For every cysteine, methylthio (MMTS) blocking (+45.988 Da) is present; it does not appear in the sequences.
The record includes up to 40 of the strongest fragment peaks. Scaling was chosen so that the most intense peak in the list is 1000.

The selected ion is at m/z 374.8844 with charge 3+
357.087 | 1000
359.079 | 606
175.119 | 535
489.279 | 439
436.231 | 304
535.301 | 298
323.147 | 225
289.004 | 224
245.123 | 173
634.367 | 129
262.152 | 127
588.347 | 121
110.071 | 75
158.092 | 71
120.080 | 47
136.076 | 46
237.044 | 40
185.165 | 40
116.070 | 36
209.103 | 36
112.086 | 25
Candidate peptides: {"NAHLVVINSR": "99%"}
PTMs: none; Formula: C48H83N17O14; Precursor mass error: +0.7 ppm; Bond coverage: 6 of 9; Source protein: C-type lectin domain family 10 member A (CLEC10A, Q8IUN9); Position in protein: 213-222; Organism: Homo sapiens; Neutral mass: 1121.631 Da
Marked peaks:
m/z 175.119: y1
m/z 489.279: y4
m/z 436.231: b4
m/z 535.301: b5
m/z 323.147: b3
m/z 245.123: y2-NH3
m/z 634.367: b6
m/z 262.152: y2
m/z 588.347: y5
m/z 110.071: H immonium
m/z 158.092: a2
m/z 209.103: int AH
m/z 112.086: R-NH3 immonium

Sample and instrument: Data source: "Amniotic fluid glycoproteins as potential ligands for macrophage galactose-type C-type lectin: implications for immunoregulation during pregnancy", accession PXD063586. organism=Homo sapiens. The study tests whether human amniotic fluid glycoproteins bind the macrophage galactose-type C-type lectin (MGL, CLEC10A), a possible immunoregulatory route during pregnancy. Amniotic fluid proteins were isolated by MGL pull-down and by the GalNAc-binding lectins WFL and VVL, and identified by LC-MS/MS. MGL-isolated proteins were also separated by gel into fractions. Sample conditions: material: amniotic fluid. Proteins were subjected to digestion with trypsin. The mass spectrometer used for acquisition was Orbitrap Exploris 480.